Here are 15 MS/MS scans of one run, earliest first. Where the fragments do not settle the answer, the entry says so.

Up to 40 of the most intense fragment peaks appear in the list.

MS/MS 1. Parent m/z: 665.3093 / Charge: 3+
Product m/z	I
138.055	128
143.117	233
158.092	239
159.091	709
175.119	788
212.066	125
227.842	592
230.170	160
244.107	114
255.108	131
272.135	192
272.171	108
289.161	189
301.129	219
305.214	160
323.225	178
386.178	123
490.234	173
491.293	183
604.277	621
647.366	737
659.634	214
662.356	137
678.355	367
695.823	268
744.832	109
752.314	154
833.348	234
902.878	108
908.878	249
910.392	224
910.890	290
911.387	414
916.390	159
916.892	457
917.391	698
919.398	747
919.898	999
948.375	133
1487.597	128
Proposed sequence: [+304.2071]-WGNNNRDNN[+0.9840]NSNNR
Confidence in the match: highly likely
Modified residues: a TMTpro tag on the N-terminus and deamidation on N9; Molecular formula: C72[13C]7H121N29[15N]2O30; Neutral mass: 1992.906 Da
Fragment matches: 175.119 (y1), 159.091 (immonium W), 604.277 (y5), 695.823 (b9 2+), 158.092 (y1-NH3), 833.348 (y7), 659.634 (parent-NH3 3+), 272.135 (y2-NH3), 289.161 (y2), 491.293 (b1), 490.234 (y4), 305.214 (cleaved tag), 752.314 (y13 2+), 662.356 (b3), 948.375 (y8), 386.178 (y3-NH3)

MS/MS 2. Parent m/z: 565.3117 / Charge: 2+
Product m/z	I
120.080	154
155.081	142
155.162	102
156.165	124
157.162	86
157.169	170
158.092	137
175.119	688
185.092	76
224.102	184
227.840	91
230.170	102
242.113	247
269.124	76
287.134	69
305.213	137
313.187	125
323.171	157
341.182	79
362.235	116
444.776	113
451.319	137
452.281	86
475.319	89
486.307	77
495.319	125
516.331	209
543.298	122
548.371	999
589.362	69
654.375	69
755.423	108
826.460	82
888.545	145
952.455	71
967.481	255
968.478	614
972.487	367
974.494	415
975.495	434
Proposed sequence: [+304.2071]-FTTTAER
Confidence in the match: almost certain
Modified residues: a TMTpro tag on the N-terminus; Molecular formula: C43[13C]7H81N11[15N]2O16; Neutral mass: 1128.609 Da
Fragment matches: 175.119 (y1), 120.080 (immonium F), 158.092 (y1-NH3), 305.213 (cleaved tag), 755.423 (b4), 452.281 (b1), 826.460 (b5), 654.375 (b3), 287.134 (y2-NH3)

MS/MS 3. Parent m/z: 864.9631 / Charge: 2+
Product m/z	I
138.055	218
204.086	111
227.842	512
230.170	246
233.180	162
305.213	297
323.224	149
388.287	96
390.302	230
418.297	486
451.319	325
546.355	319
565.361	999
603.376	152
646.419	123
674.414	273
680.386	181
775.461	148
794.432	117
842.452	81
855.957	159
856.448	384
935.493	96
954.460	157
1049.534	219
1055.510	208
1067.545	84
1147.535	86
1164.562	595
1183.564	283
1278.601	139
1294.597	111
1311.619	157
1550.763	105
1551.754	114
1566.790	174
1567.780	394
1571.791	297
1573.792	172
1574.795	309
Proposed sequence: [+304.2071]-LQGATC[+57.0215]NN[+0.9840]NK[+304.2071]
Confidence in the match: almost certain
Modified residues: a TMTpro tag on the N-terminus, carbamidomethylation on C6, deamidation on N8 and a TMTpro tag on K10; Molecular formula: C59[13C]14H123N17[15N]4O24S; Neutral mass: 1727.912 Da
Fragment matches: 565.361 (y2), 1164.562 (b8), 418.297 (b1), 856.448 (parent-NH3 2+), 451.319 (y1), 546.355 (b2), 305.213 (cleaved tag), 1183.564 (y8), 674.414 (b4), 390.302 (a1), 1049.534 (b7), 1055.510 (y6), 680.386 (y3), 855.957 (parent-H2O 2+), 954.460 (y5), 1311.619 (y9), 603.376 (b3), 775.461 (b5), 1278.601 (b9), 646.419 (a4), 794.432 (y4), 1294.597 (y9-NH3), 935.493 (b6), 1147.535 (b8-NH3)

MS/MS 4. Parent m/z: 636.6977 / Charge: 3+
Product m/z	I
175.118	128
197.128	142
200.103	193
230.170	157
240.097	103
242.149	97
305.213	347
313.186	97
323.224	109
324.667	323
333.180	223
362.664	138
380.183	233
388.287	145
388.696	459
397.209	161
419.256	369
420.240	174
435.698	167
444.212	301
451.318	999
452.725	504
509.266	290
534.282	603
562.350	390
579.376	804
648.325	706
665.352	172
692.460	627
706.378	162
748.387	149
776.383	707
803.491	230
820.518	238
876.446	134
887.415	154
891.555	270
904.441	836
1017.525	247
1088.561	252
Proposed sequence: [+304.2071]-N[+0.9840]NNQQLAQLQK[+304.2071]
Confidence in the match: about even
Other candidates: [+304.2071]-NN[+0.9840]NQQLAQLQK[+304.2071], less likely
Positional isomers that this scan does not fully resolve.
Neutral mass: 1907.071 Da
Fragment matches for the leading candidate: 451.318 (y1), 904.441 (b5), 579.376 (y2), 776.383 (b4), 648.325 (b3), 692.460 (y3), 534.282 (b2), 562.350 (y2-NH3), 305.213 (cleaved tag), 891.555 (y5), 1088.561 (b7), 1017.525 (b6), 820.518 (y4), 803.491 (y4-NH3), 200.103 (internal AQ), 420.240 (b1), 887.415 (b5-NH3), 748.387 (a4), 876.446 (a5), 313.186 (internal QLA), 242.149 (internal QL)

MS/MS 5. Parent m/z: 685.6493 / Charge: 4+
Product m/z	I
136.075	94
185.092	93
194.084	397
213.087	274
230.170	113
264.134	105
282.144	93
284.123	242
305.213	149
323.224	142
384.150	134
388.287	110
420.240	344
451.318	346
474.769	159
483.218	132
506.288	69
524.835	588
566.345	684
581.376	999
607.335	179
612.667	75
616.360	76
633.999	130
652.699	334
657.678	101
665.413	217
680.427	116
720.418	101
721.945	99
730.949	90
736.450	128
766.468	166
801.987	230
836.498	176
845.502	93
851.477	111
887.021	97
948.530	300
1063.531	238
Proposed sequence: [+304.2071]-DPVK[+304.2071]LPTTAASTPDAVDK[+304.2071] via the M+1 peak
Confidence in the match: almost certain
Modified residues: a TMTpro tag on the N-terminus, a TMTpro tag on K4 and a TMTpro tag on K18; Molecular formula: C103[13C]21H207N23[15N]6O38; Neutral mass: 2738.568 Da (M+1 peak)
Fragment matches: 581.376 (b5 2+), 566.345 (y2), 524.835 (b4 2+), 451.318 (y1), 420.240 (b1), 948.530 (y6), 213.087 (internal PD), 284.123 (internal PDA), 801.987 (b10 2+), 665.413 (y3), 836.498 (b11-H2O 2+), 766.468 (b9 2+), 474.769 (y6 2+), 305.213 (cleaved tag), 736.450 (y4), 680.427 (b7 2+), 851.477 (y5), 721.945 (b8-H2O 2+), 887.021 (b12-H2O 2+), 845.502 (b11 2+), 185.092 (internal PD-CO), 730.949 (b8 2+), 616.360 (b3)

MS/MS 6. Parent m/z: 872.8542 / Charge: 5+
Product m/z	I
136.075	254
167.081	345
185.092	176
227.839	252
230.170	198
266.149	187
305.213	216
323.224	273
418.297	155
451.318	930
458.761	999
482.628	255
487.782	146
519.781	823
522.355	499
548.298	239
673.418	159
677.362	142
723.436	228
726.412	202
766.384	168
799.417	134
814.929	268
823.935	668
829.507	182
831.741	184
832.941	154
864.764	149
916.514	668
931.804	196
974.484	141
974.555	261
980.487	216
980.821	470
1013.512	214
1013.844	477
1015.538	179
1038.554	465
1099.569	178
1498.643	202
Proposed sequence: [+304.2071]-RVSGPDPK[+304.2071]PGSNC[+57.0215]S[+79.9663]PAQSVLSEVPSVPTNGM[+15.9949]AK[+304.2071] via the M+1 peak
Confidence in the match: more likely than not
Other candidates: [+304.2071]-RVSGPDPK[+304.2071]PGS[+79.9663]NC[+57.0215]SPAQSVLSEVPSVPTNGM[+15.9949]AK[+304.2071] via the M+1 peak, less likely
Positional isomers that this scan does not fully resolve.
Neutral mass: 4359.235 Da (M+1 peak)
Fragment matches for the leading candidate: 458.761 (b6 2+), 451.318 (y1), 519.781 (y7 2+), 916.514 (b6), 522.355 (y2), 1013.844 (b23 3+ M+1), 980.821 (b22 3+ M+1), 1038.554 (y7), 167.081 (internal PS-H2O), 974.555 (y7-CH4SO), 482.628 (b8 3+), 723.436 (b8 2+), 305.213 (cleaved tag), 980.487 (b22 3+), 1013.512 (b23 3+), 726.412 (y4), 1015.538 (b14-H3PO4 2+), 185.092 (internal PS), 487.782 (y7-CH4SO 2+)

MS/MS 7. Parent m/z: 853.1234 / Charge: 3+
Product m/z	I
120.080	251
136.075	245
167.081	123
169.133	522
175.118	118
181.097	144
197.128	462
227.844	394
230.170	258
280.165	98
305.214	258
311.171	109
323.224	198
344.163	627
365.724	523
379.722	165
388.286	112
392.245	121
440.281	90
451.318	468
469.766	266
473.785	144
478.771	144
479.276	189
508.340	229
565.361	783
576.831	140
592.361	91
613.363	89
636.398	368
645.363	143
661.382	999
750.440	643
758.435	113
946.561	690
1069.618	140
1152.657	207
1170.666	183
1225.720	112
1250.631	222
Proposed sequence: [+304.2071]-SSLS[+79.9663]PPTLTPVM[+15.9949]PVNAGGK[+304.2071]
Confidence in the match: almost certain
Modified residues: a TMTpro tag on the N-terminus, phosphorylation on S4, oxidation on M12 and a TMTpro tag on K19; Molecular formula: C97[13C]14H188N23[15N]4O36PS; Neutral mass: 2556.348 Da
Fragment matches: 661.382 (b4-H3PO4), 565.361 (y3), 946.561 (y7), 750.440 (y5), 344.163 (internal PVM[+15.9949]), 169.133 (internal PV-CO), 451.318 (y1), 197.128 (internal PV), 636.398 (y4), 305.214 (cleaved tag), 508.340 (y2), 1250.631 (b9-H2O), 479.276 (b2), 1170.666 (b9-H3PO4), 473.785 (y7 2+), 645.363 (y10 2+), 1069.618 (b8-H3PO4), 392.245 (b1), 758.435 (b5-H3PO4), 1225.720 (y10-CH4SO), 311.171 (internal PVN), 592.361 (b3), 613.363 (y10-CH4SO 2+)

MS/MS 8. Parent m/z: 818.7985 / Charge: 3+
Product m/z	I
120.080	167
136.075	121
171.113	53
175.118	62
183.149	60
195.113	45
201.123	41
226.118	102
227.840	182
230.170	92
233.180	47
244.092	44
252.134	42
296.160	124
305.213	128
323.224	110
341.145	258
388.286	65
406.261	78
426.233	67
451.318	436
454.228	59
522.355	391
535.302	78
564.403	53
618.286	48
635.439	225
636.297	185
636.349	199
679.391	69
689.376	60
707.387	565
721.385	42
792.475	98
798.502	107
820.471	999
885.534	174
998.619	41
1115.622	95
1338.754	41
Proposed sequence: [+304.2071]-TETALPPTPQDISYLAK[+304.2071] via the M+1 peak
Confidence in the match: almost certain
Modified residues: a TMTpro tag on the N-terminus and a TMTpro tag on K17; Molecular formula: C99[13C]14H183N21[15N]4O34; Neutral mass: 2453.374 Da (M+1 peak)
Fragment matches: 820.471 (b5), 707.387 (b4), 451.318 (y1), 522.355 (y2), 341.145 (internal PQD), 635.439 (y3), 636.349 (b3), 636.297 (internal PPTPQD), 885.534 (y5), 305.213 (cleaved tag), 296.160 (internal PPT), 136.075 (immonium Y), 798.502 (y4), 226.118 (internal PQ), 792.475 (a5), 1115.622 (b8), 406.261 (b1), 535.302 (b2), 679.391 (a4), 689.376 (b4-H2O), 454.228 (internal PQDI), 195.113 (internal PP), 244.092 (internal QD), 998.619 (y6), 1338.754 (y9), 201.123 (internal IS)

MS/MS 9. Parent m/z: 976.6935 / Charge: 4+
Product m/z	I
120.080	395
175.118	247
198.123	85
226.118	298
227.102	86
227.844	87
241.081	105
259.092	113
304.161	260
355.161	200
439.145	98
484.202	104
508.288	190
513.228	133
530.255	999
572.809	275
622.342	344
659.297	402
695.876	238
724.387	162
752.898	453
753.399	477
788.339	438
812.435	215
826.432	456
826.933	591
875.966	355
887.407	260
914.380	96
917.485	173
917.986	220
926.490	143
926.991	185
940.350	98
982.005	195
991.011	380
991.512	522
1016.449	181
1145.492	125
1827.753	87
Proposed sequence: [+304.2071]-FRYQDEVFGGFVTEPQEES[+79.9663]EEEVEEPEER
Confidence in the match: about even
Other candidates: [+304.2071]-FRYQDEVFGGFVT[+79.9663]EPQEESEEEVEEPEER, less likely; [+304.2071]-FRY[+79.9663]QDEVFGGFVTEPQEESEEEVEEPEER, less likely
Positional isomers that this scan does not fully resolve.
Neutral mass: 3902.745 Da
Fragment matches for the leading candidate: 530.255 (y4), 788.339 (y6), 659.297 (y5), 120.080 (immonium F), 304.161 (y2), 887.407 (y7), 175.118 (y1), 355.161 (internal EPQ), 1016.449 (y8), 513.228 (y4-NH3), 1145.492 (y9), 484.202 (internal EPQE)

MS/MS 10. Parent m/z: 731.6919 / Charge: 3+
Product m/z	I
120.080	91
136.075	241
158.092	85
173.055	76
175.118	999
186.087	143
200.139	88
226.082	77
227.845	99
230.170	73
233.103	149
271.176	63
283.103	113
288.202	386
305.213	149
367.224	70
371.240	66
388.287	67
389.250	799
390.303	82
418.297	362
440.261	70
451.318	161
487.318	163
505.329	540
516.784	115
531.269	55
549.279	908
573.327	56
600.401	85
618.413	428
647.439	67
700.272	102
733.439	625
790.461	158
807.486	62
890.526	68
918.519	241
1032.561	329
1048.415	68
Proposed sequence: [+304.2071]-LSLDGQNIYNAC[+47.9847]C[+57.0215]TLR
Confidence in the match: highly likely
Modified residues: a TMTpro tag on the N-terminus, trioxidation on C12 and carbamidomethylation on C13; Molecular formula: C84[13C]7H150N24[15N]2O32S2; Neutral mass: 2192.054 Da
Fragment matches: 175.118 (y1), 549.279 (y4), 389.250 (y3), 733.439 (b4), 505.329 (b2), 618.413 (b3), 288.202 (y2), 418.297 (b1), 1032.561 (b7), 136.075 (immonium Y), 918.519 (b6), 487.318 (b2-H2O), 790.461 (b5), 305.213 (cleaved tag), 186.087 (internal GQ), 700.272 (y5), 158.092 (y1-NH3), 600.401 (b3-H2O), 390.303 (a1), 173.055 (internal DG), 1048.415 (y8), 890.526 (a6), 371.240 (y3-H2O), 271.176 (y2-NH3), 531.269 (y4-H2O)

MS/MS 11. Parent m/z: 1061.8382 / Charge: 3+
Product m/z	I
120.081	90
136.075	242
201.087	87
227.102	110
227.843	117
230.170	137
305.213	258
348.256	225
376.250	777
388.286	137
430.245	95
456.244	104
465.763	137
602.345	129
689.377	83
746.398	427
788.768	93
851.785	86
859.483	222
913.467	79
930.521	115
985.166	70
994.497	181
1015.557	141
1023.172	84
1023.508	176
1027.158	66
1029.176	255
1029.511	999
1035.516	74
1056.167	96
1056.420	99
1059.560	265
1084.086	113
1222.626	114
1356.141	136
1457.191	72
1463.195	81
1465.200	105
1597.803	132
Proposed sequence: [+304.2071]-APESGLAEYLFDK[+304.2071]HTLGDS[+79.9663]DNES
Confidence in the match: about even
Other candidates: [+304.2071]-APESGLAEYLFDK[+304.2071]HTLGDSDNES[+79.9663], less likely; [+304.2071]-APESGLAEYLFDK[+304.2071]HT[+79.9663]LGDSDNES, less likely
Positional isomers that this scan does not fully resolve.
Neutral mass: 3182.493 Da
Fragment matches for the leading candidate: 376.250 (b1), 746.398 (b5), 1059.560 (b8), 305.213 (cleaved tag), 1029.176 (parent-H3PO4 3+), 136.075 (immonium Y), 348.256 (a1), 859.483 (b6), 1015.557 (b13 2+), 1597.803 (b12), 602.345 (b3), 930.521 (b7), 1222.626 (b9), 1084.086 (b14 2+), 227.102 (internal PE), 1056.420 (y10-H3PO4), 1056.167 (parent-NH3 3+), 120.081 (immonium F), 201.087 (internal AE), 689.377 (b4)

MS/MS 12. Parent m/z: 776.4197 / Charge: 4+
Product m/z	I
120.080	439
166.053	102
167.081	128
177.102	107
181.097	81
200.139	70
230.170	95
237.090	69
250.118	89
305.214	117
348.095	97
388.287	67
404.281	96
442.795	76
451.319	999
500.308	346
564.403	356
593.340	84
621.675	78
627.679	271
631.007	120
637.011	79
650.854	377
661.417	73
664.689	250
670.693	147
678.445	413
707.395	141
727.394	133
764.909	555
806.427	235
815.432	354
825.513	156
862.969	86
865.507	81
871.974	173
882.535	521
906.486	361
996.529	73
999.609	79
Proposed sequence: [+304.2071]-K[+304.2071]FN[+0.9840]GEDIDT[+79.9663]ISPTLGFNIK[+304.2071]
Confidence in the match: highly likely
Modified residues: a TMTpro tag on the N-terminus, a TMTpro tag on K1, deamidation on N3, phosphorylation on T9 and a TMTpro tag on K19; Molecular formula: C119[13C]21H224N25[15N]6O44P; Neutral mass: 3101.650 Da
Fragment matches: 451.319 (y1), 764.909 (b8 2+), 882.535 (y5), 120.080 (immonium F), 678.445 (y3), 650.854 (b6 2+), 906.486 (b11-H3PO4 2+), 564.403 (y2), 500.308 (b3 2+), 806.427 (b9-H3PO4 2+), 825.513 (y4), 707.395 (b7 2+), 305.214 (cleaved tag), 862.969 (b10-H3PO4 2+), 593.340 (b5 2+), 865.507 (y5-NH3), 999.609 (b3), 442.795 (b2 2+), 661.417 (y3-NH3)

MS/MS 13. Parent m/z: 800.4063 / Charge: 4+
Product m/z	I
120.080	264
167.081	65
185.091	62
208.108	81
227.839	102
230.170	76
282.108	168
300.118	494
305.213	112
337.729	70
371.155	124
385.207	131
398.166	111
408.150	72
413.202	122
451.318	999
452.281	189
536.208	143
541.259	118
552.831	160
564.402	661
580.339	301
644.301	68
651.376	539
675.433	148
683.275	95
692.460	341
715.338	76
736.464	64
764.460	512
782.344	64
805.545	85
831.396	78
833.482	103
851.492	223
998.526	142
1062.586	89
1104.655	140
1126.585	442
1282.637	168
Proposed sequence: [+304.2071]-FQALSM[+15.9949]QSS[+79.9663]PN[+0.9840]GQFVAPSDIQLK[+304.2071]
Confidence in the match: highly likely
Modified residues: a TMTpro tag on the N-terminus, oxidation on M6, phosphorylation on S9, deamidation on N11 and a TMTpro tag on K23; Molecular formula: C126[13C]14H223N30[15N]4O46PS; Neutral mass: 3197.596 Da
Fragment matches: 451.318 (y1), 564.402 (y2), 651.376 (b3), 764.460 (b4), 300.118 (internal PSD), 1126.585 (b7), 692.460 (y3), 580.339 (b2), 120.080 (immonium F), 851.492 (b5), 452.281 (b1), 282.108 (internal PSD-H2O), 1282.637 (b9-H3PO4), 552.831 (y7 2+), 675.433 (y3-NH3), 998.526 (b6), 1104.655 (y7), 371.155 (internal APSD), 413.202 (internal PSDI), 541.259 (internal PSDIQ), 305.213 (cleaved tag), 398.166 (internal PN[+0.9840]GQ), 833.482 (b5-H2O), 1062.586 (b7-CH4SO), 805.545 (y4), 644.301 (internal PN[+0.9840]GQFV), 167.081 (internal PS-H2O), 736.464 (a4), 185.091 (internal PS)

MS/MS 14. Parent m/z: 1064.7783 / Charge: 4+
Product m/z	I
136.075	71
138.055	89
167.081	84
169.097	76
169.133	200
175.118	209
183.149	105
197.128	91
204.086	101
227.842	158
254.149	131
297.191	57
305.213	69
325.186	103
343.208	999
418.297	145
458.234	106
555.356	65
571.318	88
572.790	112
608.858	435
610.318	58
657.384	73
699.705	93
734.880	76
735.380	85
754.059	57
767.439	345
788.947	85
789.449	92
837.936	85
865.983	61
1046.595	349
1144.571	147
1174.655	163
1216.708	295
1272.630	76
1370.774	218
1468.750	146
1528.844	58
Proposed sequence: [+304.2071]-IHC[+57.0215]K[+304.2071]S[+79.9663]PPPS[+79.9663]PGPLGYSSVGTPVGAPLS[+79.9663]PVLDPAR
Confidence in the match: more likely than not
Neutral mass: 4255.084 Da
Fragment matches: 343.208 (y3), 608.858 (b5-H3PO4 2+), 1046.595 (y10-H3PO4), 767.439 (y7), 1216.708 (b5-H3PO4), 1370.774 (y14-H3PO4), 175.118 (y1), 169.133 (internal PV-CO), 1174.655 (y12-H3PO4), 1144.571 (y10), 1468.750 (y14), 418.297 (b1), 254.149 (internal PVG), 572.790 (y10 2+), 458.234 (y4), 325.186 (internal GPLG), 197.128 (internal PV), 571.318 (y5), 735.380 (y14 2+ M+1), 837.936 (b9-H3PO4 2+), 1272.630 (y12), 169.097 (internal AP), 734.880 (y14 2+), 657.384 (b6-H3PO4 2+), 136.075 (immonium Y), 305.213 (cleaved tag), 555.356 (b2), 1528.844 (y16-H3PO4)

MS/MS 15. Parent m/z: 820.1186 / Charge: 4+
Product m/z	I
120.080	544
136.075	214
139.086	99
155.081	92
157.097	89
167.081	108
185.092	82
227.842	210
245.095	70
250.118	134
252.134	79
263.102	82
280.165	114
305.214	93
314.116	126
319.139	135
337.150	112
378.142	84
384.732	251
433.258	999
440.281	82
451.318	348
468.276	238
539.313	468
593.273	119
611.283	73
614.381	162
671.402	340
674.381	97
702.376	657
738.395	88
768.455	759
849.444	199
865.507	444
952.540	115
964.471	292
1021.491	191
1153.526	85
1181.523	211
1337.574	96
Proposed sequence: [+304.2071]-YAYFN[+0.9840]GC[+57.0215]S[+79.9663]SPTAPLS[+79.9663]PM[+15.9949]SPPGYK[+304.2071]
Confidence in the match: highly likely
Modified residues: a TMTpro tag on the N-terminus, deamidation on N5, carbamidomethylation on C7, phosphorylation on S8, phosphorylation on S15, oxidation on M17 and a TMTpro tag on K23; Molecular formula: C129[13C]14H213N27[15N]4O48P2S2; Neutral mass: 3276.445 Da
Fragment matches: 433.258 (y5 2+), 768.455 (y4), 702.376 (b3), 120.080 (immonium F), 539.313 (b2), 865.507 (y5), 451.318 (y1), 671.402 (y3), 964.471 (b5), 384.732 (y4 2+), 468.276 (b1), 136.075 (immonium Y), 1181.523 (b7), 849.444 (b4), 1021.491 (b6), 614.381 (y2), 952.540 (y6), 167.081 (internal SP-H2O), 674.381 (a3), 1337.574 (b9-H3PO4), 305.214 (cleaved tag), 155.081 (internal PG), 157.097 (internal SP-CO), 738.395 (y11-H3PO4 2+), 1153.526 (a7), 378.142 (internal PLS[+79.9663]), 263.102 (internal FN[+0.9840]), 185.092 (internal SP), 440.281 (a1), 252.134 (internal PPG), 245.095 (internal PM[+15.9949])

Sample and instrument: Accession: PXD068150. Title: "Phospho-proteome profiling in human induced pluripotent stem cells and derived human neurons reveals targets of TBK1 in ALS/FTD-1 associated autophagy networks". Sample: Homo sapiens. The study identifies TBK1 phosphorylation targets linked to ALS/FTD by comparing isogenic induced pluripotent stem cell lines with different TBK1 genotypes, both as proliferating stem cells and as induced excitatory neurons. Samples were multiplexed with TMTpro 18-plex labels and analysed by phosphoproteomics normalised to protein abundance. Sample details: method: TMTpro 18-plex, Orbitrap HCD MS2. The digest was prepared with trypsin. Precursor fragmentation: HCD.